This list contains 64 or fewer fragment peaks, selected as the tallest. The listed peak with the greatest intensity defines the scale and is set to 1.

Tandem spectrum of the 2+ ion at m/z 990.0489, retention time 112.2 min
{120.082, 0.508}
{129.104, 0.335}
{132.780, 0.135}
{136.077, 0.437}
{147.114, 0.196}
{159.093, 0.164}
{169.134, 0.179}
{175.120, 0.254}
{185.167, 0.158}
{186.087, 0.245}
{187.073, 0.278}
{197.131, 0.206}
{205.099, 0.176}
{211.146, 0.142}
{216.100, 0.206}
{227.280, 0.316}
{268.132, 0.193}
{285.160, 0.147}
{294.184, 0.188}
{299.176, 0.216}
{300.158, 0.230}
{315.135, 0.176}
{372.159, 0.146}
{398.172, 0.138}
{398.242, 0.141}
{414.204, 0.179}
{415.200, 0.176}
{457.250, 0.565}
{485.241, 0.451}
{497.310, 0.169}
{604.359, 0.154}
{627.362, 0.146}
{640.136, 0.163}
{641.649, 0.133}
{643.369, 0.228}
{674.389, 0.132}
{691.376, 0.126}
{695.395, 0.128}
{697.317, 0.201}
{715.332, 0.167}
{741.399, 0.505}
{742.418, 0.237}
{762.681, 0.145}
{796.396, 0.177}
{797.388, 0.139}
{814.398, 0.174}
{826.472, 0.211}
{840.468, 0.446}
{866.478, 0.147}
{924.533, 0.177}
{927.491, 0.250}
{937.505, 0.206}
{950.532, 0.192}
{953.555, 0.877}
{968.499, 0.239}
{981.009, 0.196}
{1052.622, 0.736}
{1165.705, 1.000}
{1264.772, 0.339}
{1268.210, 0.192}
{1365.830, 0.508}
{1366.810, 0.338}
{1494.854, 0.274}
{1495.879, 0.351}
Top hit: DAINAETVLVLVNAVYFK, very strong
Elemental formula: C92H147N21O27; Mass error: +2.9 ppm; Bond coverage: 15 of 17; Species: Homo sapiens; Residues whose order the peaks leave open: D1-A2, A14-V15
Identified fragments: 120.08 F immonium; 129.10 y1-H2O; 136.08 Y immonium; 147.11 y1; 186.09 internal NA; 187.07 b2; 285.16 internal VNA; 294.18 y2; 299.18 internal AIN; 300.16 b3; 315.14 internal NAE; 398.24 internal LVNA; 414.20 b4; 457.25 y3; 485.24 b5; 627.36 y5; 697.32 b7-H2O; 715.33 b7; 741.40 y6; 796.40 b8-H2O; 814.40 b8; 840.47 y7; 927.49 b9; 953.56 y8; 1052.62 y9; 1165.71 y10; 1264.77 y11; 1365.83 y12; 1494.85 y13

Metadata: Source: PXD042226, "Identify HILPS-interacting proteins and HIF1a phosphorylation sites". Sample organism: Homo sapiens. Proteins were proteolysed with trypsin. Instrument and fragmentation method: Q Exactive, HCD.